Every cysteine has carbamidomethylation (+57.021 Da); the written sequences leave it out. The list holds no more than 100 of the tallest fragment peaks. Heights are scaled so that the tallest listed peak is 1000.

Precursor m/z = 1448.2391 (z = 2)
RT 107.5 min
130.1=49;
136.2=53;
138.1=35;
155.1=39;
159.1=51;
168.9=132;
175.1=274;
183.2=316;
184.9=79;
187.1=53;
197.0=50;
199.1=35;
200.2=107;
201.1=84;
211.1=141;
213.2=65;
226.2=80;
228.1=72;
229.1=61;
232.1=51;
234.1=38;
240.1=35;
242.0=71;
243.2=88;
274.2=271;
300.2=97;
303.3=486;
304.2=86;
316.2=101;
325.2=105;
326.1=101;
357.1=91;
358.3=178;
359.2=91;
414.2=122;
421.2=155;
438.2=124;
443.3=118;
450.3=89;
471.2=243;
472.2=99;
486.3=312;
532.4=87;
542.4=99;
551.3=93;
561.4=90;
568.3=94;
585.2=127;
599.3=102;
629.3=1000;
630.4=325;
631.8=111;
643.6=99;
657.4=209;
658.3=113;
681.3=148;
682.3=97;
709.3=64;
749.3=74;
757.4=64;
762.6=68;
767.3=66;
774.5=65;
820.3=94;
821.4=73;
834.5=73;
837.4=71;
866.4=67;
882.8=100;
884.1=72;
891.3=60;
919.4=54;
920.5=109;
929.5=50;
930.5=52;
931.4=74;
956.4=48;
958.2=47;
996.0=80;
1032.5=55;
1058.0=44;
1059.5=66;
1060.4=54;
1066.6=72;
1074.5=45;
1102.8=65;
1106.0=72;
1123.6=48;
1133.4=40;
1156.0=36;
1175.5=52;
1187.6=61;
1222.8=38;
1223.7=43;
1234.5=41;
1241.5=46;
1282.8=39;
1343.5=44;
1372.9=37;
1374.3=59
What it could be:
- QVPIFIADYVLAGYGTGAIM(ox)AVPGGDQR 90%
Modifications: oxidation on M20
Chemical formula: C131H203N33O39S
Explained intensity: 34%
Bonds covered: 10 of 27
From protein: Leucine--tRNA ligase (leuS, A0R7H5)
Location: 408-435
Organism: Mycolicibacterium smegmatis
Stretches of unproven order: Q1-V2, I6-T16, G17-A18, I19-V22, G24-D26
Fragment assignments:
629.3  y6
303.3  y2
630.4  y6 isotope
175.1  y1
421.2  b4-NH3
681.3  b6-NH3
211.1  b2-NH3
585.2  b5
438.2  b4
200.2  a2
325.2  b3
568.3  b5-NH3
532.4  y5
228.1  b2
1059.5  y10
1187.6  y12
1060.4  y10 isotope
136.2  imm Y
929.5  y9-NH3

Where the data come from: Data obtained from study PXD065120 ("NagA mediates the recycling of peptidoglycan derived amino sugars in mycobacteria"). The sample material stems from Mycolicibacterium smegmatis. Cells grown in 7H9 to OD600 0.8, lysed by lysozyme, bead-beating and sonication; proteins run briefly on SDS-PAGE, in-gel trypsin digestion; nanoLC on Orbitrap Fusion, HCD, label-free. Recorded for this sample: material: whole cells; medium: Middlebrook 7H9; time: mid-exponential phase (OD600 0.8); genotype: nagA deletion mutant. Digestion: trypsin. Mass spectrometer: Orbitrap Fusion. Expect fragment mass errors of up to 0.5 m/z.